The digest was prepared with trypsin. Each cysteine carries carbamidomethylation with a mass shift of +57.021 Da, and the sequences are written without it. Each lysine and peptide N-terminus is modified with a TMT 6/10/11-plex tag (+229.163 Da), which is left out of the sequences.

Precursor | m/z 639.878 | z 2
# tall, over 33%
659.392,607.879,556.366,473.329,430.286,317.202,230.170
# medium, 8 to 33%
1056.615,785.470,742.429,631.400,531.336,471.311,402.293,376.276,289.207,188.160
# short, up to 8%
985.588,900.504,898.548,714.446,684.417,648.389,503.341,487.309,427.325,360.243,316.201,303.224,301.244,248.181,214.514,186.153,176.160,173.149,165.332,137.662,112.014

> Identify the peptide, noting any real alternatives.
#1 SLTQM[+15.9949]PK | 0.99

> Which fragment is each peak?
230.170 [cleaved tag], 289.207 [a1+], 317.202 [b1+], 376.276 [y1+], 402.293 [a2+], 430.286 [b2+], 473.329 [y2+], 503.341 [a3+], 531.336 [b3+], 556.366 [y3-CH4SO+], 607.879 [prec-CH4SO++], 631.400 [a4+], 659.392 [b4+], 742.429 [b5-CH4SO+], 785.470 [y5-CH4SO+]

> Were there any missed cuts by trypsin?
Zero.

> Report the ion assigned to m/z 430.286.
The annotation at m/z 430.286 is b2+, which stands for the first 2 residues (SL), charge 1+.

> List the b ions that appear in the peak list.
b1, b2, b3 and b4.